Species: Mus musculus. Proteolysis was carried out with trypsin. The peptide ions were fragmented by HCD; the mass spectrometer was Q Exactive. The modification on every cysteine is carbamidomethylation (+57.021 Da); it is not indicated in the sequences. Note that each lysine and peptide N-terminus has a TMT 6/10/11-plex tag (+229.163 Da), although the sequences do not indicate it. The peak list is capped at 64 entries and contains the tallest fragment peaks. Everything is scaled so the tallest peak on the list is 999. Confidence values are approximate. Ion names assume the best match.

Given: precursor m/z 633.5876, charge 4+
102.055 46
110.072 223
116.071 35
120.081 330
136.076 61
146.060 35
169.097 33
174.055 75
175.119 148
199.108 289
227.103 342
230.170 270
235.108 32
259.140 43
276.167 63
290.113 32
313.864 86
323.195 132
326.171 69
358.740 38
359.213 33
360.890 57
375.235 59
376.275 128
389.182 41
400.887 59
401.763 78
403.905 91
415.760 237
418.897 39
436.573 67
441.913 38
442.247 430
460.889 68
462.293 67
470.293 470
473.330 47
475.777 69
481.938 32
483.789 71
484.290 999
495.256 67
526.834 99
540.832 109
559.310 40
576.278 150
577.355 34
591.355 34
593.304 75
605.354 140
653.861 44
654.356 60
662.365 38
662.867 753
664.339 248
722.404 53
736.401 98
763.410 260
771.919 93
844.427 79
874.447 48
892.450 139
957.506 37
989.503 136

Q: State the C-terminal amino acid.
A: R, arginine.

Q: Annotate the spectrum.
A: 175.119 (y1), 276.167 (y2), 375.235 (y3), 593.304 (y4), 664.339 (y5), 763.410 (y6), 892.450 (y7), 989.503 (y8), 495.256 (y8++), 359.213 (b1), 358.740 (b2++), 415.760 (b3++), 484.290 (b4++), 323.195 (b4+++), 540.832 (b5++), 360.890 (b5+++), 605.354 (b6++), 403.905 (b6+++), 662.867 (b7++), 442.247 (b7+++), 736.401 (b8++), 771.919 (b9++), 259.140 (y2-NH3), 576.278 (y4-NH3), 874.447 (y7-H2O), 475.777 (b4-NH3++), 653.861 (b7-H2O++), 654.356 (b7-NH3++), 169.097 (int. AP), 199.108 (int. PE-CO), 227.103 (int. PE), 290.113 (int. AW[Dioxidation]), 326.171 (int. PEV), 389.182 (int. VAW[Dioxidation]), 102.055 (Imm-E), 110.072 (Imm-H), 120.081 (Imm-F), 230.170 (intact tag)

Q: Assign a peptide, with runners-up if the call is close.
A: EKNHIEDFAPEVAW[Dioxidation]VTR
Match probability: 90%

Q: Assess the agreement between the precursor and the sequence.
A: The error is -0.4 ppm, given a calculated m/z of 633.5878.

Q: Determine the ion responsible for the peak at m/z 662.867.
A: The peak at m/z 662.867 comes from b7++, that is, the first 7 residues (EKNHIED), charge 2+.

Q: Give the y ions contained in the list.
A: y1, y2, y3, y4, y5, y6, y7 and y8.

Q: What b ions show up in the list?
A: b1, b2, b3, b4, b5, b6, b7, b8 and b9.